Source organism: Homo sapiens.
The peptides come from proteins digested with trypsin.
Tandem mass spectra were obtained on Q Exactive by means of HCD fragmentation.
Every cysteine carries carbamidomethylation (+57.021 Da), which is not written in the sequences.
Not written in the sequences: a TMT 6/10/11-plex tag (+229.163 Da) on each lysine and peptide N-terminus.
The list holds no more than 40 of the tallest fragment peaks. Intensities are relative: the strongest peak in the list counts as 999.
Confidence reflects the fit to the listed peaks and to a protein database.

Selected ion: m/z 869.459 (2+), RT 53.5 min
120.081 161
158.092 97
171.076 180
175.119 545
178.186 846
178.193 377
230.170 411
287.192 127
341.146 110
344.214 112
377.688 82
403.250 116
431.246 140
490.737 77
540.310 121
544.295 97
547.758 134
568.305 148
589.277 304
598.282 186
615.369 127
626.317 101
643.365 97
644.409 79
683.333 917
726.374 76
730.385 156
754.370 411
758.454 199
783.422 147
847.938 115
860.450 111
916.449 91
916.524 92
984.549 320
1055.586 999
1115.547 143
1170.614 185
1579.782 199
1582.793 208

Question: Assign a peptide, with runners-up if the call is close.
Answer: GGSHDAPENTLAAIR, confident

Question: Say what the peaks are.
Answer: {"y1": 175.119, "y6": 644.409, "y7": 758.454, "y9": 984.549, "y10": 1055.586, "y11": 1170.614, "y14^2": 726.374, "b1": 287.192, "b2": 344.214, "b3": 431.246, "b4": 568.305, "b5": 683.333, "b6": 754.370, "b8^2": 490.737, "b9^2": 547.758, "b10^2": 598.282, "y1-17": 158.092, "b10-18^2": 589.277, "a3": 403.250, "a4": 540.310, "prec-18^2": 860.450, "internal PEN": 341.146, "internal PENTLA": 626.317, "whole tag": 230.170}

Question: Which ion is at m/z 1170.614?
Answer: Identity of m/z 1170.614: y11 - the last 11 residues (DAPENTLAAIR), charge 1+.

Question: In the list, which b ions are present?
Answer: b1, b2, b3, b4, b5, b6, b8, b9 and b10.